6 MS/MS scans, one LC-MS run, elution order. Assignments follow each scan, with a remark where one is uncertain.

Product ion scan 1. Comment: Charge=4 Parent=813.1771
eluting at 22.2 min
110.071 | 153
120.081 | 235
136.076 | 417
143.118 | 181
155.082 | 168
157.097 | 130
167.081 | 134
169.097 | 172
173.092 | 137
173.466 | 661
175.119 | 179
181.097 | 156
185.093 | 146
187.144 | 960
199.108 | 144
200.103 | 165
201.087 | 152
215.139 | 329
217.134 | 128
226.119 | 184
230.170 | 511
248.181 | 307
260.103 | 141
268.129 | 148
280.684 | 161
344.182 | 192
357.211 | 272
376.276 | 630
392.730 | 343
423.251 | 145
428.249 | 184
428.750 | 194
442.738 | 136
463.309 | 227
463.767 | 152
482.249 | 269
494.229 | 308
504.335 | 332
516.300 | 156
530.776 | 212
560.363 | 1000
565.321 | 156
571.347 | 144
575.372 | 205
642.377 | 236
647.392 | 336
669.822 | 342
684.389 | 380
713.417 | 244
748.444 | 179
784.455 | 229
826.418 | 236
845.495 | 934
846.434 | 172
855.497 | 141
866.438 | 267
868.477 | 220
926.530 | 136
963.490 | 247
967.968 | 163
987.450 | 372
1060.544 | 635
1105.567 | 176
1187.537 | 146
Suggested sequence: TLEAPVRPPAEGTAEAQVATATNEPTSPSK(+229.16)
Confidence: strong
Theoretical neutral mass: 3248.6728 Da
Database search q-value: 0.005
Peak identities:
110.071 | 153 unassigned
120.081 | 235 unassigned
136.076 | 417 unassigned
143.118 | 181 unassigned
155.082 | 168 unassigned
157.097 | 130 unassigned
167.081 | 134 unassigned
169.097 | 172 unassigned
173.092 | 137 unassigned
173.466 | 661 unassigned
175.119 | 179 unassigned
181.097 | 156 unassigned
185.093 | 146 unassigned
187.144 | 960 a(2)
199.108 | 144 unassigned
200.103 | 165 unassigned
201.087 | 152 unassigned
215.139 | 329 b(2)
217.134 | 128 unassigned
226.119 | 184 unassigned
230.170 | 511 intact tag
248.181 | 307 unassigned
260.103 | 141 unassigned
268.129 | 148 unassigned
280.684 | 161 y(3)++
344.182 | 192 b(3)
357.211 | 272 unassigned
376.276 | 630 y(1)
392.730 | 343 unassigned
423.251 | 145 y(6)++
428.249 | 184 unassigned
428.750 | 194 unassigned
442.738 | 136 unassigned
463.309 | 227 y(2)
463.767 | 152 unassigned
482.249 | 269 unassigned
494.229 | 308 unassigned
504.335 | 332 unassigned
516.300 | 156 unassigned
530.776 | 212 unassigned
560.363 | 1000 y(3)
565.321 | 156 unassigned
571.347 | 144 unassigned
575.372 | 205 unassigned
642.377 | 236 unassigned
647.392 | 336 y(4)
669.822 | 342 unassigned
684.389 | 380 unassigned
713.417 | 244 unassigned
748.444 | 179 y(5)
784.455 | 229 unassigned
826.418 | 236 unassigned
845.495 | 934 y(6)
846.434 | 172 unassigned
855.497 | 141 unassigned
866.438 | 267 unassigned
868.477 | 220 unassigned
926.530 | 136 unassigned
963.490 | 247 unassigned
967.968 | 163 unassigned
987.450 | 372 unassigned
1060.544 | 635 unassigned
1105.567 | 176 unassigned
1187.537 | 146 unassigned

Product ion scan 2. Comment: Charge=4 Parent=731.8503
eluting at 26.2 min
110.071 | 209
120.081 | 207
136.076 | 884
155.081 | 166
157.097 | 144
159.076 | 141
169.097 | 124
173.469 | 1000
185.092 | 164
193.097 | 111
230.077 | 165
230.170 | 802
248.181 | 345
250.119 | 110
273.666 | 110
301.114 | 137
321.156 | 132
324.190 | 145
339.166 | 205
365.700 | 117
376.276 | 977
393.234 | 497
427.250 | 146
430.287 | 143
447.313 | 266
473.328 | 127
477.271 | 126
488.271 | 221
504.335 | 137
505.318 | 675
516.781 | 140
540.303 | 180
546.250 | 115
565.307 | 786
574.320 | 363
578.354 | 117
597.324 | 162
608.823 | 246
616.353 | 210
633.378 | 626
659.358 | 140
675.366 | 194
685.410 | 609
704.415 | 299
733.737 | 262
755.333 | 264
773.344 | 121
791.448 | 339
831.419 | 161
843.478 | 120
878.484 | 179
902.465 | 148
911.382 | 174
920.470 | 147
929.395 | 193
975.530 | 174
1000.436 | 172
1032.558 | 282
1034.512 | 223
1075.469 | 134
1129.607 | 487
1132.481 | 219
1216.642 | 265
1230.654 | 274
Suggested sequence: (+229.16)-AGS(+79.97)FTSSAGGYNDAISPGPSSAQEK(+229.16)
Confidence: very strong
Theoretical neutral mass: 2923.3643 Da
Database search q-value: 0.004
Peak identities:
110.071 | 209 unassigned
120.081 | 207 imm F
136.076 | 884 imm Y
155.081 | 166 internal PG
157.097 | 144 internal SP-CO
159.076 | 141 internal SA
169.097 | 124 unassigned
173.469 | 1000 unassigned
185.092 | 164 internal SP
193.097 | 111 unassigned
230.077 | 165 internal ND
230.170 | 802 intact tag
248.181 | 345 unassigned
250.119 | 110 unassigned
273.666 | 110 unassigned
301.114 | 137 internal NDA
321.156 | 132 unassigned
324.190 | 145 unassigned
339.166 | 205 internal SPGP
365.700 | 117 unassigned
376.276 | 977 y(1)
393.234 | 497 unassigned
427.250 | 146 b(3)-H3PO4
430.287 | 143 unassigned
447.313 | 266 unassigned
473.328 | 127 unassigned
477.271 | 126 unassigned
488.271 | 221 y(7)++
504.335 | 137 unassigned
505.318 | 675 y(2)
516.781 | 140 y(8)++
540.303 | 180 unassigned
546.250 | 115 unassigned
565.307 | 786 y(9)++
574.320 | 363 b(4)-H3PO4
578.354 | 117 unassigned
597.324 | 162 unassigned
608.823 | 246 y(10)++
616.353 | 210 y(3)-NH3
633.378 | 626 y(3)
659.358 | 140 unassigned
675.366 | 194 b(5)-H3PO4
685.410 | 609 unassigned
704.415 | 299 y(4)
733.737 | 262 unassigned
755.333 | 264 b(5)-H2O
773.344 | 121 b(5)
791.448 | 339 y(5)
831.419 | 161 unassigned
843.478 | 120 unassigned
878.484 | 179 y(6)
902.465 | 148 unassigned
911.382 | 174 unassigned
920.470 | 147 b(8)-H3PO4
929.395 | 193 b(7)-H2O
975.530 | 174 y(7)
1000.436 | 172 b(8)-H2O
1032.558 | 282 y(8)
1034.512 | 223 b(10)-H3PO4
1075.469 | 134 b(9)
1129.607 | 487 y(9)
1132.481 | 219 b(10)
1216.642 | 265 y(10)
1230.654 | 274 unassigned

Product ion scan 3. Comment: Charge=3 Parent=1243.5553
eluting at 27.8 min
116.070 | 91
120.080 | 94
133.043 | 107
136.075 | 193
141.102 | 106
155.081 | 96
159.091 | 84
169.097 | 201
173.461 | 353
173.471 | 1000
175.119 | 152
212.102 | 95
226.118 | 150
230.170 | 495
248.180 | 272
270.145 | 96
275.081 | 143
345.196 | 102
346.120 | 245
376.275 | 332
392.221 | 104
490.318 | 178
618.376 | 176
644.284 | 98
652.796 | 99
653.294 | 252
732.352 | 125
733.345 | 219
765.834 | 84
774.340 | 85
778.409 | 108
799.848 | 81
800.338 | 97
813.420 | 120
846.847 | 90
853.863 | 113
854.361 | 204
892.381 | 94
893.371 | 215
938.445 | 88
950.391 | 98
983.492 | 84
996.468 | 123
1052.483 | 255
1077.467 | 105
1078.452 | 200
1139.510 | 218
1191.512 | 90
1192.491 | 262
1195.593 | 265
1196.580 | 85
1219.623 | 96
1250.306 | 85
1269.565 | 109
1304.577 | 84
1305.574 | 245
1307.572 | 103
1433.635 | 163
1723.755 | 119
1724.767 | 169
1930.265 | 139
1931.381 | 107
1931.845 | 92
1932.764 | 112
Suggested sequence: (+229.16)-N(+0.98)DLC(+57.02)C(+57.02)GQNLQNC(+57.02)ALIPAASEESGGC(+57.02)C(+57.02)GANK(+229.16) as its M+1 isotope
Confidence: strong
Theoretical neutral mass: 3726.6570 Da
Peak identities:
116.070 | 91 unassigned
120.080 | 94 unassigned
133.043 | 107 imm C(cam)
136.075 | 193 unassigned
141.102 | 106 unassigned
155.081 | 96 unassigned
159.091 | 84 unassigned
169.097 | 201 unassigned
173.461 | 353 unassigned
173.471 | 1000 unassigned
175.119 | 152 unassigned
212.102 | 95 unassigned
226.118 | 150 unassigned
230.170 | 495 intact tag
248.180 | 272 unassigned
270.145 | 96 unassigned
275.081 | 143 internal GGC(+57.02)
345.196 | 102 b(1)
346.120 | 245 internal C(+57.02)GQ
376.275 | 332 y(1)
392.221 | 104 unassigned
490.318 | 178 y(2)
618.376 | 176 y(4)
644.284 | 98 unassigned
652.796 | 99 unassigned
653.294 | 252 unassigned
732.352 | 125 unassigned
733.345 | 219 b(4)
765.834 | 84 unassigned
774.340 | 85 unassigned
778.409 | 108 y(5)
799.848 | 81 unassigned
800.338 | 97 unassigned
813.420 | 120 unassigned
846.847 | 90 unassigned
853.863 | 113 y(15)-NH3++
854.361 | 204 y(15)-NH3++ M+1
892.381 | 94 unassigned
893.371 | 215 b(5)
938.445 | 88 y(6)
950.391 | 98 b(6)
983.492 | 84 unassigned
996.468 | 123 unassigned
1052.483 | 255 y(8)
1077.467 | 105 unassigned
1078.452 | 200 b(7)
1139.510 | 218 y(9)
1191.512 | 90 unassigned
1192.491 | 262 b(8)
1195.593 | 265 unassigned
1196.580 | 85 unassigned
1219.623 | 96 unassigned
1250.306 | 85 unassigned
1269.565 | 109 unassigned
1304.577 | 84 unassigned
1305.574 | 245 b(9)
1307.572 | 103 unassigned
1433.635 | 163 b(10)
1723.755 | 119 y(15)
1724.767 | 169 y(15) M+1
1930.265 | 139 unassigned
1931.381 | 107 unassigned
1931.845 | 92 unassigned
1932.764 | 112 unassigned

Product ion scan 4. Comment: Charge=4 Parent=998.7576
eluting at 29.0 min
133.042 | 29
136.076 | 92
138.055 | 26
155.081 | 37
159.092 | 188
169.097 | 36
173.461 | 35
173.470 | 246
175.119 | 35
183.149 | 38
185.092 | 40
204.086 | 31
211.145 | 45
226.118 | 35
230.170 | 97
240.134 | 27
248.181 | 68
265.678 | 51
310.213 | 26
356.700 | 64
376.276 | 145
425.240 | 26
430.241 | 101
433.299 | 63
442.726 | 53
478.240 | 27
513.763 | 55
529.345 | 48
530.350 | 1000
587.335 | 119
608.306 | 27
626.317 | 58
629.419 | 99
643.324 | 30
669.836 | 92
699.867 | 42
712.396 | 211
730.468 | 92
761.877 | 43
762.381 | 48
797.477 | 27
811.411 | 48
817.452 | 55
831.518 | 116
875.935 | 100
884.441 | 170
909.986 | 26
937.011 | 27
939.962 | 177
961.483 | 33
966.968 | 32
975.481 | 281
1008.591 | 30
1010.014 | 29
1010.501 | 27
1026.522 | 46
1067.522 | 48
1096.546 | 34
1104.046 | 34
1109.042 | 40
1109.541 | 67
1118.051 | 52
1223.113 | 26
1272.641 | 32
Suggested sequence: (+229.16)-GGRPN(+0.98)GNAAPQSPSVEQAPSTPIVDEEGWTTVPGK(+229.16) as its M+2 isotope
Confidence: weak
Peak identities:
133.042 | 29 unassigned
136.076 | 92 unassigned
138.055 | 26 unassigned
155.081 | 37 unassigned
159.092 | 188 imm W
169.097 | 36 unassigned
173.461 | 35 unassigned
173.470 | 246 unassigned
175.119 | 35 unassigned
183.149 | 38 unassigned
185.092 | 40 unassigned
204.086 | 31 unassigned
211.145 | 45 unassigned
226.118 | 35 unassigned
230.170 | 97 intact tag
240.134 | 27 internal AAP
248.181 | 68 unassigned
265.678 | 51 y(3)++
310.213 | 26 internal PIV
356.700 | 64 b(5)++
376.276 | 145 y(1)
425.240 | 26 internal PIVD
430.241 | 101 unassigned
433.299 | 63 y(2)
442.726 | 53 unassigned
478.240 | 27 unassigned
513.763 | 55 unassigned
529.345 | 48 unassigned
530.350 | 1000 y(3)
587.335 | 119 unassigned
608.306 | 27 unassigned
626.317 | 58 unassigned
629.419 | 99 y(4)
643.324 | 30 unassigned
669.836 | 92 unassigned
699.867 | 42 unassigned
712.396 | 211 b(5)
730.468 | 92 y(5)
761.877 | 43 unassigned
762.381 | 48 unassigned
797.477 | 27 unassigned
811.411 | 48 unassigned
817.452 | 55 unassigned
831.518 | 116 y(6)
875.935 | 100 unassigned
884.441 | 170 unassigned
909.986 | 26 unassigned
937.011 | 27 unassigned
939.962 | 177 unassigned
961.483 | 33 unassigned
966.968 | 32 unassigned
975.481 | 281 unassigned
1008.591 | 30 unassigned
1010.014 | 29 unassigned
1010.501 | 27 unassigned
1026.522 | 46 unassigned
1067.522 | 48 unassigned
1096.546 | 34 unassigned
1104.046 | 34 unassigned
1109.042 | 40 b(21)-NH3++
1109.541 | 67 b(21)-NH3++ M+1
1118.051 | 52 unassigned
1223.113 | 26 unassigned
1272.641 | 32 unassigned

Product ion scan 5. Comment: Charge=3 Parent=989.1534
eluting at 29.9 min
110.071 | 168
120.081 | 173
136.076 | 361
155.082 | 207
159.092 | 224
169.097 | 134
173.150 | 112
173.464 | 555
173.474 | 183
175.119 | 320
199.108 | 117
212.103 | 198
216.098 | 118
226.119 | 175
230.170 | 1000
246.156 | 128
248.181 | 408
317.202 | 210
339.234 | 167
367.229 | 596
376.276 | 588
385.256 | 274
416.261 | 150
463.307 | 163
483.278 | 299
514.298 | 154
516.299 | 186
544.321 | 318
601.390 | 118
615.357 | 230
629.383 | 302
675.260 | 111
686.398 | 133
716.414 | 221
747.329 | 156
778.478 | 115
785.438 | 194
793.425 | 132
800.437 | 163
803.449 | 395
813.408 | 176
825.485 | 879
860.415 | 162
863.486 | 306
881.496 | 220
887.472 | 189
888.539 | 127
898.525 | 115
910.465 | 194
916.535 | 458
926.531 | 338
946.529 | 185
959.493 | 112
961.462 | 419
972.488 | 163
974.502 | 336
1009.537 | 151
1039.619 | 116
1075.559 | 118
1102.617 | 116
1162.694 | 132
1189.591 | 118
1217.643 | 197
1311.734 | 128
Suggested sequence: (+229.16)-GATGLSSLWDNNNTNNTSSNAAGAAVAR as its M+2 isotope
Confidence: moderate
Other candidates: (+229.16)-GATGLSSLWDNNN(+0.98)TNNTSSNAAGAAVAR as its M+1 isotope (very weak); (+229.16)-GATGLSSLWDNN(+0.98)NTNNTSSNAAGAAVAR as its M+1 isotope (very weak); (+229.16)-GATGLSSLWDNNNTN(+0.98)NTSSNAAGAAVAR as its M+1 isotope (very weak)
The extra dalton could be deamidation or an isotope peak.
Peak identities, assuming the first:
110.071 | 168 unassigned
120.081 | 173 unassigned
136.076 | 361 unassigned
155.082 | 207 unassigned
159.092 | 224 imm W
169.097 | 134 unassigned
173.150 | 112 unassigned
173.464 | 555 unassigned
173.474 | 183 unassigned
175.119 | 320 y(1)
199.108 | 117 unassigned
212.103 | 198 unassigned
216.098 | 118 unassigned
226.119 | 175 unassigned
230.170 | 1000 intact tag
246.156 | 128 y(2)
248.181 | 408 unassigned
317.202 | 210 unassigned
339.234 | 167 unassigned
367.229 | 596 unassigned
376.276 | 588 unassigned
385.256 | 274 unassigned
416.261 | 150 y(4)
463.307 | 163 unassigned
483.278 | 299 unassigned
514.298 | 154 unassigned
516.299 | 186 b(4)
544.321 | 318 y(6)
601.390 | 118 a(5)
615.357 | 230 y(7)
629.383 | 302 b(5)
675.260 | 111 unassigned
686.398 | 133 y(8)
716.414 | 221 b(6)
747.329 | 156 unassigned
778.478 | 115 unassigned
785.438 | 194 b(7)-H2O
793.425 | 132 unassigned
800.437 | 163 y(9)
803.449 | 395 b(7)
813.408 | 176 unassigned
825.485 | 879 unassigned
860.415 | 162 unassigned
863.486 | 306 unassigned
881.496 | 220 unassigned
887.472 | 189 y(10)
888.539 | 127 a(8)
898.525 | 115 b(8)-H2O
910.465 | 194 unassigned
916.535 | 458 b(8)
926.531 | 338 unassigned
946.529 | 185 unassigned
959.493 | 112 unassigned
961.462 | 419 unassigned
972.488 | 163 unassigned
974.502 | 336 y(11)
1009.537 | 151 unassigned
1039.619 | 116 unassigned
1075.559 | 118 y(12)
1102.617 | 116 b(9)
1162.694 | 132 unassigned
1189.591 | 118 y(13)
1217.643 | 197 b(10)
1311.734 | 128 unassigned

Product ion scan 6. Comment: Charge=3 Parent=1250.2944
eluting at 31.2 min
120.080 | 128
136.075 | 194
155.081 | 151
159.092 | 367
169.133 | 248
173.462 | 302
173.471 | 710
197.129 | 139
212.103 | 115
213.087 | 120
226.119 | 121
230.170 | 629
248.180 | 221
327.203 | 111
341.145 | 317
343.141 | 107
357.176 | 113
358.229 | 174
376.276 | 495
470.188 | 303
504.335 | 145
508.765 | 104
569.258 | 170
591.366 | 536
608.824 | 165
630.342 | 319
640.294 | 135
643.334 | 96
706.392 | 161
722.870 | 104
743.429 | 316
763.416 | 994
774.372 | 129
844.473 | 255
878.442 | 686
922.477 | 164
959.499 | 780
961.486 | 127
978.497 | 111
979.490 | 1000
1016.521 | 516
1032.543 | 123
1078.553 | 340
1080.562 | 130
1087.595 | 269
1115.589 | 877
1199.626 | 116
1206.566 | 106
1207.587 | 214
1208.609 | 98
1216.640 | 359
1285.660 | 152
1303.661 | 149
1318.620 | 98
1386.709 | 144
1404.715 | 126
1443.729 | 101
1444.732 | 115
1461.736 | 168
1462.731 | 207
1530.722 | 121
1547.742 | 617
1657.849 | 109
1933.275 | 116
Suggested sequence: (+229.16)-QTGNLTDGVTSTGPVWSSLAPDQEVTN(+0.98)GDSQK(+229.16)
Confidence: very strong
Theoretical neutral mass: 3747.8481 Da
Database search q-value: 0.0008
Peak identities:
120.080 | 128 unassigned
136.075 | 194 unassigned
155.081 | 151 internal GP
159.092 | 367 imm W
169.133 | 248 internal PV-CO
173.462 | 302 unassigned
173.471 | 710 unassigned
197.129 | 139 internal PV
212.103 | 115 unassigned
213.087 | 120 internal PD
226.119 | 121 unassigned
230.170 | 629 intact tag
248.180 | 221 unassigned
327.203 | 111 unassigned
341.145 | 317 internal PDQ
343.141 | 107 unassigned
357.176 | 113 internal QEV
358.229 | 174 b(1)
376.276 | 495 y(1)
470.188 | 303 internal PDQE
504.335 | 145 y(2)
508.765 | 104 unassigned
569.258 | 170 internal PDQEV
591.366 | 536 y(3)
608.824 | 165 unassigned
630.342 | 319 b(4)
640.294 | 135 unassigned
643.334 | 96 unassigned
706.392 | 161 y(4)
722.870 | 104 unassigned
743.429 | 316 b(5)
763.416 | 994 y(5)
774.372 | 129 y(12)++
844.473 | 255 b(6)
878.442 | 686 y(6)
922.477 | 164 unassigned
959.499 | 780 b(7)
961.486 | 127 y(7)-H2O
978.497 | 111 unassigned
979.490 | 1000 y(7)
1016.521 | 516 b(8)
1032.543 | 123 unassigned
1078.553 | 340 y(8)
1080.562 | 130 unassigned
1087.595 | 269 a(9)
1115.589 | 877 b(9)
1199.626 | 116 unassigned
1206.566 | 106 unassigned
1207.587 | 214 unassigned
1208.609 | 98 unassigned
1216.640 | 359 b(10)
1285.660 | 152 b(11)-H2O
1303.661 | 149 b(11)
1318.620 | 98 y(10)-NH3
1386.709 | 144 b(12)-H2O
1404.715 | 126 b(12)
1443.729 | 101 b(13)-H2O
1444.732 | 115 b(13)-H2O M+1
1461.736 | 168 b(13)
1462.731 | 207 b(13) M+1
1530.722 | 121 y(12)-NH3
1547.742 | 617 y(12)
1657.849 | 109 b(15)
1933.275 | 116 unassigned

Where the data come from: Taxon: Thermochaetoides thermophila. Sample conditions: strain: CGMCC 3.17990; material: mycelium; medium: CCM medium; time: 3 days growth; temperature: 30, 50 and 55 °C mixed in one TMT set; fraction: 3. Digestion protease: trypsin. The spectra come from Q Exactive Plus, and fragmentation was by HCD.